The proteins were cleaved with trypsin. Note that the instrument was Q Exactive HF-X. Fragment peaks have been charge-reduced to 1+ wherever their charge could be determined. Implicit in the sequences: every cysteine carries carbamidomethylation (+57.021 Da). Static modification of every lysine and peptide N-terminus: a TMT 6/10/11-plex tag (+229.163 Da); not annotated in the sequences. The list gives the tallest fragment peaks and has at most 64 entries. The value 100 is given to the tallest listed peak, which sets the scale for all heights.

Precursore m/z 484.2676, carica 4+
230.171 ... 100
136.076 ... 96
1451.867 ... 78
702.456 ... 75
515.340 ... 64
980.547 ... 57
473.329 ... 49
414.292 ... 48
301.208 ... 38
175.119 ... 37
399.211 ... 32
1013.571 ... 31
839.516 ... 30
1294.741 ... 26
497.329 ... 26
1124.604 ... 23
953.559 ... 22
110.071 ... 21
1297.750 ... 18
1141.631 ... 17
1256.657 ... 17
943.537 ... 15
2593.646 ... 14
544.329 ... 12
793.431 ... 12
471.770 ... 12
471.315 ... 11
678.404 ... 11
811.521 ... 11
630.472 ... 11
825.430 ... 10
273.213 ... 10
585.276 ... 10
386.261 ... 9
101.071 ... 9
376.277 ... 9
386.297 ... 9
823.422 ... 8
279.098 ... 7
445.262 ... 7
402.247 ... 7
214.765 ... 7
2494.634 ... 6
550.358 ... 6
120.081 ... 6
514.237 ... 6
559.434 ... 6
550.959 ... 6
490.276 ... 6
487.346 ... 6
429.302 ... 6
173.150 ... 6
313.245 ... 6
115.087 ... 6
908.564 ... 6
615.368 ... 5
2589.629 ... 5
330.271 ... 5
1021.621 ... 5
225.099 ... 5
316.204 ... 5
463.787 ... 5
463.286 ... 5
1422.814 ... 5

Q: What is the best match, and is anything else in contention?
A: {"ALTYDQAKADSHR": 0.99}

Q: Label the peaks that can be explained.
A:
| m/z | ion |
|---|---|
| 230.171 | cleaved tag |
| 136.076 | imm(Y) |
| 515.340 | b3+ |
| 414.292 | b2+ |
| 301.208 | b1+ |
| 175.119 | y1+ |
| 399.211 | y3+ |
| 1013.571 | y7+ |
| 497.329 | b3-H2O+ |
| 1124.604 | y8-NH3+ |
| 110.071 | imm(H) |
| 1141.631 | y8+ |
| 1256.657 | y9+ |
| 544.329 | internal KAD |
| 793.431 | b5+ |
| 471.770 | y6++ |
| 678.404 | b4+ |
| 273.213 | a1+ |
| 585.276 | y5+ |
| 101.071 | imm(Q) |
| 386.297 | a2+ |
| 279.098 | internal YD |
| 514.237 | y4+ |
| 487.346 | a3+ |
| 429.302 | internal AK |
| 615.368 | internal AKAD |
| 225.099 | internal SH |

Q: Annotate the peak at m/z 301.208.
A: m/z 301.208 is due to b1+, that is, the first residue (A), charge 1+.

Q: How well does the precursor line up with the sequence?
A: Calc. m/z 484.2679, error -0.5 ppm.